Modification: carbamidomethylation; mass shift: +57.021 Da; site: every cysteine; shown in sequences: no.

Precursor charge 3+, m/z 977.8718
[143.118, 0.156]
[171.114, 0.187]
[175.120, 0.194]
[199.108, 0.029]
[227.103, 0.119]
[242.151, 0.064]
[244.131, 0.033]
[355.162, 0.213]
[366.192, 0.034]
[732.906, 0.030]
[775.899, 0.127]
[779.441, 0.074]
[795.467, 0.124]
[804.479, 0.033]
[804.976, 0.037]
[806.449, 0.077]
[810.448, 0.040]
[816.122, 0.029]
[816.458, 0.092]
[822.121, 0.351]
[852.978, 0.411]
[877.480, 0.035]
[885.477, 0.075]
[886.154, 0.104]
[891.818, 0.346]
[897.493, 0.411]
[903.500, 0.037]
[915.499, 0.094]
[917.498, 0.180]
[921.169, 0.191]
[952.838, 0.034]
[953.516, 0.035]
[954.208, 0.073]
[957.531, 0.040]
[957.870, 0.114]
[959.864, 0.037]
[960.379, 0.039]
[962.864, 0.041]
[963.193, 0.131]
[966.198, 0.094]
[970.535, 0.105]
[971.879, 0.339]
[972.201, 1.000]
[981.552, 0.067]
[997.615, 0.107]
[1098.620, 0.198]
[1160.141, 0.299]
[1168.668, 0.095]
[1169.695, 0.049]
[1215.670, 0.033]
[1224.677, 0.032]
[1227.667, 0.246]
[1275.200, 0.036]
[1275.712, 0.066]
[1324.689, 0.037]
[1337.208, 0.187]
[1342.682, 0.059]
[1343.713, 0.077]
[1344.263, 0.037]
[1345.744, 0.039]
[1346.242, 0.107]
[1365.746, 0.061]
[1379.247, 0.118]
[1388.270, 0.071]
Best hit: GLAPEQPVTLRASLRDEKGALFQAHAR
Confidence: strong, 90%
Modifications: none | Calculated mass: 2930.5839 Da | Error: +3.3 ppm | Bonds covered: 11 of 26 | Order taken from the database: G1-L2, P4-Q6, P7-R11, A12-S13, L14-R15, G19-A24, H25-A26
Labelled peaks:
143.12: a2
171.11: b2
175.12: y1
199.11: PE-28 internal
227.10: PE internal
242.15: b3
355.16: PEQ internal
366.19: y3-17
795.47: b15^2
806.45: y14^2
852.98: b16^2
885.48: y16^2
897.49: y24^3
917.50: b17^2
921.17: y25^3
970.54: y9
971.88: prec-18^3
972.20: prec-17^3
981.55: b18^2
1098.62: y10
1160.14: y21-17^2
1168.67: y21^2
1227.67: y11
1275.20: b24^2
1275.71: b24^2 M+1
1324.69: y12-18
1337.21: y24-17^2
1342.68: y12
1345.74: y24^2
1346.24: y24^2 M+1
1379.25: b26^2

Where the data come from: The sample is from Homo sapiens. Protease used: trypsin. The experiment used HCD for fragmentation.